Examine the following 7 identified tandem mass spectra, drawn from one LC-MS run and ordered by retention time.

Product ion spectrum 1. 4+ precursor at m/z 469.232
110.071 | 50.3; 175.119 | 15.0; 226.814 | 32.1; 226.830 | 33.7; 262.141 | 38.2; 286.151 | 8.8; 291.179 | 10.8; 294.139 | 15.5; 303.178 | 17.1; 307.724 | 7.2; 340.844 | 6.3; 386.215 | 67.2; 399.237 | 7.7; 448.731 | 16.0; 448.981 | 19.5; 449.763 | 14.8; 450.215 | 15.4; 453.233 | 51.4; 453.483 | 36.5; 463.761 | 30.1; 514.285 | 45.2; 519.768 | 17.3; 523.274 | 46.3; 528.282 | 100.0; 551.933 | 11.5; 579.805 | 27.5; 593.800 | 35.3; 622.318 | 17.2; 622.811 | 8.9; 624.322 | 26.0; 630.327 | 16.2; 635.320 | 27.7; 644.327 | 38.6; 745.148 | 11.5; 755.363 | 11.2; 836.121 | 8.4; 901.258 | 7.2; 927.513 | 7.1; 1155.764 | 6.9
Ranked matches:
#1 (tmtpro)-RHAQEEMTHM(ox)QR	confident, 99%
Modified residues: a TMTpro tag on the N-terminus and oxidation on M10
Formula: C69[13C]7H125N25[15N]2O24S2
Intensity explained: 69%
Peak identities:
110.071 | 50.3 [Imm-H]; 175.119 | 15.0 [y1]; 226.814 | 32.1 [unknown]; 226.830 | 33.7 [unknown]; 262.141 | 38.2 [y4-CH4SO++]; 286.151 | 8.8 [y2-NH3]; 291.179 | 10.8 [b2-NH3++]; 294.139 | 15.5 [y4++]; 303.178 | 17.1 [y2]; 307.724 | 7.2 [unknown]; 340.844 | 6.3 [unknown]; 386.215 | 67.2 [y3-CH4SO]; 399.237 | 7.7 [b4++]; 448.731 | 16.0 [unknown]; 448.981 | 19.5 [unknown]; 449.763 | 14.8 [unknown]; 450.215 | 15.4 [y3]; 453.233 | 51.4 [precursor-CH4SO++++]; 453.483 | 36.5 [precursor-CH4SO++++ 13C]; 463.761 | 30.1 [b5++]; 514.285 | 45.2 [unknown]; 519.768 | 17.3 [b6-NH3++]; 523.274 | 46.3 [y4-CH4SO]; 528.282 | 100.0 [b6++]; 551.933 | 11.5 [unknown]; 579.805 | 27.5 [unknown]; 593.800 | 35.3 [b7++]; 622.318 | 17.2 [unknown]; 622.811 | 8.9 [unknown]; 624.322 | 26.0 [y5-CH4SO]; 630.327 | 16.2 [unknown]; 635.320 | 27.7 [b8-H2O++]; 644.327 | 38.6 [b8++]; 745.148 | 11.5 [unknown]; 755.363 | 11.2 [y6-CH4SO]; 836.121 | 8.4 [unknown]; 901.258 | 7.2 [unknown]; 927.513 | 7.1 [unknown]; 1155.764 | 6.9 [unknown]

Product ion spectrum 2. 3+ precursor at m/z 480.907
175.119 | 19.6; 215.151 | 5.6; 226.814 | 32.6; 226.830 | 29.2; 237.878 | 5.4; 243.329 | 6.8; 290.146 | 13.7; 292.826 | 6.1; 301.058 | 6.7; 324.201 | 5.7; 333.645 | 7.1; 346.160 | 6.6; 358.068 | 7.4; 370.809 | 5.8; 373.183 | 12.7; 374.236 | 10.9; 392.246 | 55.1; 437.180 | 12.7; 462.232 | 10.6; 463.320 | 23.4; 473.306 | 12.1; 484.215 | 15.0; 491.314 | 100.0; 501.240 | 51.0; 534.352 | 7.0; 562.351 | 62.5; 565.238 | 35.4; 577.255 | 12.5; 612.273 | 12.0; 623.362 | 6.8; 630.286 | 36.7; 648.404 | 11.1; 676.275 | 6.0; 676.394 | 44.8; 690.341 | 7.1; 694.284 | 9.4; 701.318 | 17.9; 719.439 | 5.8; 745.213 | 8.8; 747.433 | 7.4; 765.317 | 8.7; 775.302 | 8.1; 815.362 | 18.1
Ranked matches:
#1 (tmtpro)-SVANAEQM(ox)DR	confident, 99%
Modified residues: a TMTpro tag on the N-terminus and oxidation on M8
Formula: C51[13C]7H98N16[15N]2O22S
Intensity explained: 73%
Peak identities:
175.119 | 19.6 [y1]; 215.151 | 5.6 [unknown]; 226.814 | 32.6 [unknown]; 226.830 | 29.2 [unknown]; 237.878 | 5.4 [unknown]; 243.329 | 6.8 [unknown]; 290.146 | 13.7 [y2]; 292.826 | 6.1 [unknown]; 301.058 | 6.7 [unknown]; 324.201 | 5.7 [unknown]; 333.645 | 7.1 [unknown]; 346.160 | 6.6 [unknown]; 358.068 | 7.4 [unknown]; 370.809 | 5.8 [unknown]; 373.183 | 12.7 [y3-CH4SO]; 374.236 | 10.9 [unknown]; 392.246 | 55.1 [b1]; 437.180 | 12.7 [y3]; 462.232 | 10.6 [unknown]; 463.320 | 23.4 [a2]; 473.306 | 12.1 [b2-H2O]; 484.215 | 15.0 [unknown]; 491.314 | 100.0 [b2]; 501.240 | 51.0 [y4-CH4SO]; 534.352 | 7.0 [a3]; 562.351 | 62.5 [b3]; 565.238 | 35.4 [y4]; 577.255 | 12.5 [unknown]; 612.273 | 12.0 [unknown]; 623.362 | 6.8 [unknown]; 630.286 | 36.7 [y5-CH4SO]; 648.404 | 11.1 [a4]; 676.275 | 6.0 [y5-H2O]; 676.394 | 44.8 [b4]; 690.341 | 7.1 [unknown]; 694.284 | 9.4 [y5]; 701.318 | 17.9 [y6-CH4SO]; 719.439 | 5.8 [a5]; 745.213 | 8.8 [unknown]; 747.433 | 7.4 [b5]; 765.317 | 8.7 [y6]; 775.302 | 8.1 [unknown]; 815.362 | 18.1 [y7-CH4SO]

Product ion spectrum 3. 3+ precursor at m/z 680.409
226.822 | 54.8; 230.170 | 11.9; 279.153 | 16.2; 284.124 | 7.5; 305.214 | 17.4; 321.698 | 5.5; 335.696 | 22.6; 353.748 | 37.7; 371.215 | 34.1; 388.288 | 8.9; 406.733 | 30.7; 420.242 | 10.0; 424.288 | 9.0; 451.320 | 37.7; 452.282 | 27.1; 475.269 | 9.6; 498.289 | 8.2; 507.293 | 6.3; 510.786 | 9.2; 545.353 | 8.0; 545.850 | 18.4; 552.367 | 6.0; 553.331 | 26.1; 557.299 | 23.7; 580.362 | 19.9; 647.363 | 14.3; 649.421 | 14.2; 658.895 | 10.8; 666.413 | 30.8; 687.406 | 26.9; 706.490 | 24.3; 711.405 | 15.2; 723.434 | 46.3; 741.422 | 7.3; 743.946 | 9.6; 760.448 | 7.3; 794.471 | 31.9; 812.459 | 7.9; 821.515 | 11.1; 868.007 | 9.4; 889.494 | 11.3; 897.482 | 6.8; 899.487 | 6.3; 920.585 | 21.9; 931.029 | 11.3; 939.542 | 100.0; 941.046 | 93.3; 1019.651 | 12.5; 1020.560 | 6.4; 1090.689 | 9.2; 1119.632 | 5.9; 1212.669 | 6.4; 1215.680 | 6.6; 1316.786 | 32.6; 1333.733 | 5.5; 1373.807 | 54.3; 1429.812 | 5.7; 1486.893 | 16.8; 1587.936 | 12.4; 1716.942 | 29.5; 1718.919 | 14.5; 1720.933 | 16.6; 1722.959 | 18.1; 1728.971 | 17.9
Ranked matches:
#1 (tmtpro)-FTLGPEAVVDK(tmtpro)VR	confident, 99%
Modified residues: a TMTpro tag on the N-terminus and a TMTpro tag on K11
Formula: C81[13C]14H157N19[15N]4O25
Intensity explained: 41%
Peak identities:
226.822 | 54.8 [unknown]; 230.170 | 11.9 [unknown]; 279.153 | 16.2 [unknown]; 284.124 | 7.5 [internal GPE]; 305.214 | 17.4 [tag ion]; 321.698 | 5.5 [unknown]; 335.696 | 22.6 [unknown]; 353.748 | 37.7 [y3++]; 371.215 | 34.1 [unknown]; 388.288 | 8.9 [unknown]; 406.733 | 30.7 [unknown]; 420.242 | 10.0 [unknown]; 424.288 | 9.0 [a1]; 451.320 | 37.7 [unknown]; 452.282 | 27.1 [b1]; 475.269 | 9.6 [unknown]; 498.289 | 8.2 [unknown]; 507.293 | 6.3 [unknown]; 510.786 | 9.2 [unknown]; 545.353 | 8.0 [unknown]; 545.850 | 18.4 [y7++]; 552.367 | 6.0 [unknown]; 553.331 | 26.1 [b2]; 557.299 | 23.7 [unknown]; 580.362 | 19.9 [unknown]; 647.363 | 14.3 [unknown]; 649.421 | 14.2 [unknown]; 658.895 | 10.8 [y9++]; 666.413 | 30.8 [b3]; 687.406 | 26.9 [y10++]; 706.490 | 24.3 [y3]; 711.405 | 15.2 [unknown]; 723.434 | 46.3 [b4]; 741.422 | 7.3 [unknown]; 743.946 | 9.6 [y11++]; 760.448 | 7.3 [unknown]; 794.471 | 31.9 [y12++]; 812.459 | 7.9 [unknown]; 821.515 | 11.1 [y4]; 868.007 | 9.4 [unknown]; 889.494 | 11.3 [unknown]; 897.482 | 6.8 [unknown]; 899.487 | 6.3 [unknown]; 920.585 | 21.9 [y5]; 931.029 | 11.3 [unknown]; 939.542 | 100.0 [unknown]; 941.046 | 93.3 [unknown]; 1019.651 | 12.5 [y6]; 1020.560 | 6.4 [b7]; 1090.689 | 9.2 [y7]; 1119.632 | 5.9 [b8]; 1212.669 | 6.4 [unknown]; 1215.680 | 6.6 [unknown]; 1316.786 | 32.6 [y9]; 1333.733 | 5.5 [b10]; 1373.807 | 54.3 [y10]; 1429.812 | 5.7 [unknown]; 1486.893 | 16.8 [y11]; 1587.936 | 12.4 [y12]; 1716.942 | 29.5 [unknown]; 1718.919 | 14.5 [unknown]; 1720.933 | 16.6 [unknown]; 1722.959 | 18.1 [unknown]; 1728.971 | 17.9 [unknown]
Likely also present: (tmtpro)-DHLAALSQWMEK(tmtpro)/3 at m/z 679.71, with 451.32: y1, 557.30: b2, 580.36: y2, 711.41: y3, 741.42: b4, 812.46: b5, 897.48: y4

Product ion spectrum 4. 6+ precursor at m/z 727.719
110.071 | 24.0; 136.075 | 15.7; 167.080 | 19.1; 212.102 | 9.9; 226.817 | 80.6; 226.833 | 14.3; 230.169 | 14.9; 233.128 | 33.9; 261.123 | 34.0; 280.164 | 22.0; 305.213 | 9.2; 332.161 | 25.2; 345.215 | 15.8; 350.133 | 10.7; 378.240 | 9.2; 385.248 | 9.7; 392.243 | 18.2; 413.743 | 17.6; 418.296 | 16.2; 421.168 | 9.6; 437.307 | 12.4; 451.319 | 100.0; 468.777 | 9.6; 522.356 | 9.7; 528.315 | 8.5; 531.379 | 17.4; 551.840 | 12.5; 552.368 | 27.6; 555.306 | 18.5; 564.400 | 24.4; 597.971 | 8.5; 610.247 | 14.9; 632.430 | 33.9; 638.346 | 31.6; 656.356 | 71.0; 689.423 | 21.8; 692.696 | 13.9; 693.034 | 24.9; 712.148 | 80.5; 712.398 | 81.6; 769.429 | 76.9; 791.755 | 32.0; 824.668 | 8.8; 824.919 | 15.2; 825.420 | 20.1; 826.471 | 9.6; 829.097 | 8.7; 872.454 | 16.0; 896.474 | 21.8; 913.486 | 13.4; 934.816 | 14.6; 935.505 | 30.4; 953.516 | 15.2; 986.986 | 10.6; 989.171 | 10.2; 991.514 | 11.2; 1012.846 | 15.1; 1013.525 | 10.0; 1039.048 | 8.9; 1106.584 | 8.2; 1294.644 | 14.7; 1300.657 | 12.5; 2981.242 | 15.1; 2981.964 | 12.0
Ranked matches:
#1 (tmtpro)-SYTLPSLPYAYDALEPHFDK(tmtpro)QTM(ox)EIHHTK(tmtpro)	probable, 90%
Modified residues: a TMTpro tag on the N-terminus, a TMTpro tag on K20, oxidation on M23 and a TMTpro tag on K29
Formula: C181[13C]21H305N41[15N]6O57S
Intensity explained: 42%
Peak identities:
110.071 | 24.0 [Imm-H]; 136.075 | 15.7 [Imm-Y]; 167.080 | 19.1 [unknown]; 212.102 | 9.9 [unknown]; 226.817 | 80.6 [unknown]; 226.833 | 14.3 [unknown]; 230.169 | 14.9 [unknown]; 233.128 | 33.9 [unknown]; 261.123 | 34.0 [unknown]; 280.164 | 22.0 [unknown]; 305.213 | 9.2 [tag ion]; 332.161 | 25.2 [internal PYA]; 345.215 | 15.8 [y3++]; 350.133 | 10.7 [internal AYD]; 378.240 | 9.2 [unknown]; 385.248 | 9.7 [unknown]; 392.243 | 18.2 [b1]; 413.743 | 17.6 [y4++]; 418.296 | 16.2 [unknown]; 421.168 | 9.6 [internal AYDA]; 437.307 | 12.4 [unknown]; 451.319 | 100.0 [y1]; 468.777 | 9.6 [unknown]; 522.356 | 9.7 [unknown]; 528.315 | 8.5 [unknown]; 531.379 | 17.4 [unknown]; 551.840 | 12.5 [unknown]; 552.368 | 27.6 [y2]; 555.306 | 18.5 [b2]; 564.400 | 24.4 [unknown]; 597.971 | 8.5 [unknown]; 610.247 | 14.9 [internal PYAYD]; 632.430 | 33.9 [unknown]; 638.346 | 31.6 [b3-H2O]; 656.356 | 71.0 [b3]; 689.423 | 21.8 [y3]; 692.696 | 13.9 [unknown]; 693.034 | 24.9 [unknown]; 712.148 | 80.5 [unknown]; 712.398 | 81.6 [unknown]; 769.429 | 76.9 [b4]; 791.755 | 32.0 [y14+++]; 824.668 | 8.8 [unknown]; 824.919 | 15.2 [unknown]; 825.420 | 20.1 [unknown]; 826.471 | 9.6 [y4]; 829.097 | 8.7 [unknown]; 872.454 | 16.0 [y16+++]; 896.474 | 21.8 [unknown]; 913.486 | 13.4 [unknown]; 934.816 | 14.6 [unknown]; 935.505 | 30.4 [b6-H2O]; 953.516 | 15.2 [b6]; 986.986 | 10.6 [unknown]; 989.171 | 10.2 [unknown]; 991.514 | 11.2 [unknown]; 1012.846 | 15.1 [unknown]; 1013.525 | 10.0 [unknown]; 1039.048 | 8.9 [unknown]; 1106.584 | 8.2 [unknown]; 1294.644 | 14.7 [unknown]; 1300.657 | 12.5 [unknown]; 2981.242 | 15.1 [unknown]; 2981.964 | 12.0 [unknown]

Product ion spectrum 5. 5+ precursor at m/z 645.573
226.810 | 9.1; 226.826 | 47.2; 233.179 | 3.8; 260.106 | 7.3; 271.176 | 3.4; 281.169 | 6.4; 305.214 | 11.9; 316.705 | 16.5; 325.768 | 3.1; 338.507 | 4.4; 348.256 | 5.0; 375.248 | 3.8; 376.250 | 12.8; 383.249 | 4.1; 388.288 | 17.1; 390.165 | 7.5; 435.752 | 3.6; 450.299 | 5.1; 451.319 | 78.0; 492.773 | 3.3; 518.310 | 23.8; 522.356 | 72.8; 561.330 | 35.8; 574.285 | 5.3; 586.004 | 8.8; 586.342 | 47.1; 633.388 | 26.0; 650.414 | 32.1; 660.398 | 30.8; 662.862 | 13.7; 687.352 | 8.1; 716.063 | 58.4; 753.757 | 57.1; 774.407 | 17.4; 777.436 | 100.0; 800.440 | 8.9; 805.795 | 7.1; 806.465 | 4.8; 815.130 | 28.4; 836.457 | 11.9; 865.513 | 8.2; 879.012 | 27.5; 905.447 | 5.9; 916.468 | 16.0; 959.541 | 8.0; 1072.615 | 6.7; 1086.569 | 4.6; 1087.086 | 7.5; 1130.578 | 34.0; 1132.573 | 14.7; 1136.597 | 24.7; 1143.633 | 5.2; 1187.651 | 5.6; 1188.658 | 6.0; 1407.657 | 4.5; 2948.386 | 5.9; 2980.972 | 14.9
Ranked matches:
#1 (tmtpro)-AGQVLGELDHK(tmtpro)PYEIALMQAK(tmtpro)	confident, 99%
Modified residues: a TMTpro tag on the N-terminus, a TMTpro tag on K11 and a TMTpro tag on K21
Formula: C127[13C]21H242N30[15N]6O40S
Intensity explained: 64%
Peak identities:
226.810 | 9.1 [unknown]; 226.826 | 47.2 [unknown]; 233.179 | 3.8 [unknown]; 260.106 | 7.3 [internal MQ]; 271.176 | 3.4 [unknown]; 281.169 | 6.4 [unknown]; 305.214 | 11.9 [tag ion]; 316.705 | 16.5 [unknown]; 325.768 | 3.1 [unknown]; 338.507 | 4.4 [unknown]; 348.256 | 5.0 [a1]; 375.248 | 3.8 [unknown]; 376.250 | 12.8 [b1]; 383.249 | 4.1 [unknown]; 388.288 | 17.1 [unknown]; 390.165 | 7.5 [internal PYE]; 435.752 | 3.6 [unknown]; 450.299 | 5.1 [unknown]; 451.319 | 78.0 [y1]; 492.773 | 3.3 [unknown]; 518.310 | 23.8 [unknown]; 522.356 | 72.8 [y2]; 561.330 | 35.8 [b3]; 574.285 | 5.3 [internal PYEIA]; 586.004 | 8.8 [unknown]; 586.342 | 47.1 [b11+++]; 633.388 | 26.0 [y3-NH3]; 650.414 | 32.1 [y3]; 660.398 | 30.8 [b4]; 662.862 | 13.7 [b10++]; 687.352 | 8.1 [unknown]; 716.063 | 58.4 [b14+++]; 753.757 | 57.1 [b15+++]; 774.407 | 17.4 [unknown]; 777.436 | 100.0 [b16+++]; 800.440 | 8.9 [unknown]; 805.795 | 7.1 [unknown]; 806.465 | 4.8 [unknown]; 815.130 | 28.4 [b17+++]; 836.457 | 11.9 [unknown]; 865.513 | 8.2 [unknown]; 879.012 | 27.5 [b11++]; 905.447 | 5.9 [unknown]; 916.468 | 16.0 [unknown]; 959.541 | 8.0 [b7]; 1072.615 | 6.7 [unknown]; 1086.569 | 4.6 [unknown]; 1087.086 | 7.5 [unknown]; 1130.578 | 34.0 [unknown]; 1132.573 | 14.7 [unknown]; 1136.597 | 24.7 [unknown]; 1143.633 | 5.2 [unknown]; 1187.651 | 5.6 [b9]; 1188.658 | 6.0 [y15-H2O++]; 1407.657 | 4.5 [unknown]; 2948.386 | 5.9 [unknown]; 2980.972 | 14.9 [unknown]
Likely also present: (tmtpro)-APWDMVLR/2 at m/z 646.36, with 518.31: y4, 774.41: b4, 905.45: b5, 916.47: y7

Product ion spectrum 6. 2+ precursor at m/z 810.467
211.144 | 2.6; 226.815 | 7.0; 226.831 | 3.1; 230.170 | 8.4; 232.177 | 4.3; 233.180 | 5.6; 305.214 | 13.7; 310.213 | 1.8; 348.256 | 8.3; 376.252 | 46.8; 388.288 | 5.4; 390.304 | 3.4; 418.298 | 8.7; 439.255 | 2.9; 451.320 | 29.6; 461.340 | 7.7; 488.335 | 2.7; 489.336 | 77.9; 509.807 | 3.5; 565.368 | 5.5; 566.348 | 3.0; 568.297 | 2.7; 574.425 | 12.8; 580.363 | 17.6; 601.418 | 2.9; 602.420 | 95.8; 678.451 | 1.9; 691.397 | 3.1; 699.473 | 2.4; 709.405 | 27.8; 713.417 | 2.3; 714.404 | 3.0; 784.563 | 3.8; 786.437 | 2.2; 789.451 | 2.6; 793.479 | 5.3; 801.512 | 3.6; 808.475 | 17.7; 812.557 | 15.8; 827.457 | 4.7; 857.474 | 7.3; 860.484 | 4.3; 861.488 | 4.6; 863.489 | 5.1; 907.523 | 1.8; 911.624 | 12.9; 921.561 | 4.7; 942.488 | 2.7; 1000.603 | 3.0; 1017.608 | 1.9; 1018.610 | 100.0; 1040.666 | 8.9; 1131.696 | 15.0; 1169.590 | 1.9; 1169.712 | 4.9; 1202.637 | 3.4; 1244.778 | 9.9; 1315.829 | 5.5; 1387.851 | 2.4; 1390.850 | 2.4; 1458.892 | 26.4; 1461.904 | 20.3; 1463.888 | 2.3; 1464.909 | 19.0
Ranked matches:
#1 (tmtpro)-LFIDNFDK(tmtpro)	probable, 90%
Modified residues: a TMTpro tag on the N-terminus and a TMTpro tag on K8
Formula: C64[13C]14H120N12[15N]4O20
Intensity explained: 11%
Peak identities:
211.144 | 2.6 [unknown]; 226.815 | 7.0 [unknown]; 226.831 | 3.1 [unknown]; 230.170 | 8.4 [unknown]; 232.177 | 4.3 [unknown]; 233.180 | 5.6 [unknown]; 305.214 | 13.7 [tag ion]; 310.213 | 1.8 [unknown]; 348.256 | 8.3 [unknown]; 376.252 | 46.8 [unknown]; 388.288 | 5.4 [unknown]; 390.304 | 3.4 [a1]; 418.298 | 8.7 [b1]; 439.255 | 2.9 [unknown]; 451.320 | 29.6 [y1]; 461.340 | 7.7 [unknown]; 488.335 | 2.7 [unknown]; 489.336 | 77.9 [unknown]; 509.807 | 3.5 [unknown]; 565.368 | 5.5 [b2]; 566.348 | 3.0 [y2]; 568.297 | 2.7 [unknown]; 574.425 | 12.8 [unknown]; 580.363 | 17.6 [unknown]; 601.418 | 2.9 [unknown]; 602.420 | 95.8 [unknown]; 678.451 | 1.9 [b3]; 691.397 | 3.1 [unknown]; 699.473 | 2.4 [unknown]; 709.405 | 27.8 [unknown]; 713.417 | 2.3 [y3]; 714.404 | 3.0 [unknown]; 784.563 | 3.8 [unknown]; 786.437 | 2.2 [unknown]; 789.451 | 2.6 [unknown]; 793.479 | 5.3 [b4]; 801.512 | 3.6 [unknown]; 808.475 | 17.7 [unknown]; 812.557 | 15.8 [unknown]; 827.457 | 4.7 [y4]; 857.474 | 7.3 [unknown]; 860.484 | 4.3 [unknown]; 861.488 | 4.6 [unknown]; 863.489 | 5.1 [unknown]; 907.523 | 1.8 [b5]; 911.624 | 12.9 [unknown]; 921.561 | 4.7 [unknown]; 942.488 | 2.7 [y5]; 1000.603 | 3.0 [unknown]; 1017.608 | 1.9 [unknown]; 1018.610 | 100.0 [unknown]; 1040.666 | 8.9 [unknown]; 1131.696 | 15.0 [unknown]; 1169.590 | 1.9 [unknown]; 1169.712 | 4.9 [unknown]; 1202.637 | 3.4 [y7]; 1244.778 | 9.9 [unknown]; 1315.829 | 5.5 [unknown]; 1387.851 | 2.4 [unknown]; 1390.850 | 2.4 [unknown]; 1458.892 | 26.4 [unknown]; 1461.904 | 20.3 [unknown]; 1463.888 | 2.3 [unknown]; 1464.909 | 19.0 [unknown]
Likely also present: (tmtpro)-ALLPLVEEK(tmtpro)/2 at m/z 810.51, with 489.34: b2, 580.36: y2, 602.42: b3, 699.47: b4, 709.41: y3, 808.48: y4, 812.56: b5, 911.62: b6, 921.56: y5, 1018.61: y6, 1040.67: b7, 1131.70: y7, 1169.71: b8, 1244.78: y8

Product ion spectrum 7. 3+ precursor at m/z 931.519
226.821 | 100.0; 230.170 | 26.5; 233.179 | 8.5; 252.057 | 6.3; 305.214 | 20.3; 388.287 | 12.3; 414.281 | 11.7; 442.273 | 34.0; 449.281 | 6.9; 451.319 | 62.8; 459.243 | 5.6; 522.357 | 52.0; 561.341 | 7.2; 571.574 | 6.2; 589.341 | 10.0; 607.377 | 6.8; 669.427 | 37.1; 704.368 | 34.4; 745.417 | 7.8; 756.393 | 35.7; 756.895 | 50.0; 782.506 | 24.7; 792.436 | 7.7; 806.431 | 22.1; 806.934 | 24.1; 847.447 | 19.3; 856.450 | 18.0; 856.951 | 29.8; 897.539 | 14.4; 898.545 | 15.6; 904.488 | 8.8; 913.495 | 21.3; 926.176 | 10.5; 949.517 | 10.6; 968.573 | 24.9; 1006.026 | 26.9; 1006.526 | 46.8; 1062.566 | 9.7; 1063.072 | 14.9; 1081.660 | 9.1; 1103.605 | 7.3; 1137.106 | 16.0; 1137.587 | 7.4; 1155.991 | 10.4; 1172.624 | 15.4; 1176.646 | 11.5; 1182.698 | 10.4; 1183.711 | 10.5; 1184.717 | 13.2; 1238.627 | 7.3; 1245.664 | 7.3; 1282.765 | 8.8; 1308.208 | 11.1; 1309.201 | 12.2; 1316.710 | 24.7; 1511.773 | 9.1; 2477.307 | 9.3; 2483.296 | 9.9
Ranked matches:
#1 (tmtpro)-HFDEMK(tmtpro)DVTIADLFAK(tmtpro)	confident, 99%
Modified residues: a TMTpro tag on the N-terminus, a TMTpro tag on K6 and a TMTpro tag on K16
Formula: C109[13C]21H205N23[15N]6O35S
Intensity explained: 60%
Peak identities:
226.821 | 100.0 [unknown]; 230.170 | 26.5 [unknown]; 233.179 | 8.5 [unknown]; 252.057 | 6.3 [unknown]; 305.214 | 20.3 [tag ion]; 388.287 | 12.3 [unknown]; 414.281 | 11.7 [a1]; 442.273 | 34.0 [b1]; 449.281 | 6.9 [unknown]; 451.319 | 62.8 [y1]; 459.243 | 5.6 [unknown]; 522.357 | 52.0 [y2]; 561.341 | 7.2 [a2]; 571.574 | 6.2 [unknown]; 589.341 | 10.0 [b2]; 607.377 | 6.8 [unknown]; 669.427 | 37.1 [y3]; 704.368 | 34.4 [b3]; 745.417 | 7.8 [unknown]; 756.393 | 35.7 [b7++]; 756.895 | 50.0 [b7++ 13C]; 782.506 | 24.7 [y4]; 792.436 | 7.7 [unknown]; 806.431 | 22.1 [unknown]; 806.934 | 24.1 [unknown]; 847.447 | 19.3 [b9-H2O++]; 856.450 | 18.0 [b9++]; 856.951 | 29.8 [b9++ 13C]; 897.539 | 14.4 [y5]; 898.545 | 15.6 [y5 13C]; 904.488 | 8.8 [b10-NH3++]; 913.495 | 21.3 [unknown]; 926.176 | 10.5 [unknown]; 949.517 | 10.6 [unknown]; 968.573 | 24.9 [y6]; 1006.026 | 26.9 [b12++]; 1006.526 | 46.8 [b12++ 13C]; 1062.566 | 9.7 [b13++]; 1063.072 | 14.9 [b13++ 13C]; 1081.660 | 9.1 [y7]; 1103.605 | 7.3 [unknown]; 1137.106 | 16.0 [unknown]; 1137.587 | 7.4 [unknown]; 1155.991 | 10.4 [unknown]; 1172.624 | 15.4 [unknown]; 1176.646 | 11.5 [unknown]; 1182.698 | 10.4 [y8]; 1183.711 | 10.5 [y8 13C]; 1184.717 | 13.2 [y8 13C2]; 1238.627 | 7.3 [unknown]; 1245.664 | 7.3 [unknown]; 1282.765 | 8.8 [unknown]; 1308.208 | 11.1 [unknown]; 1309.201 | 12.2 [unknown]; 1316.710 | 24.7 [unknown]; 1511.773 | 9.1 [b7]; 2477.307 | 9.3 [unknown]; 2483.296 | 9.9 [unknown]

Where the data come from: Protein cleavage by trypsin. Instrument used: Orbitrap Fusion Lumos.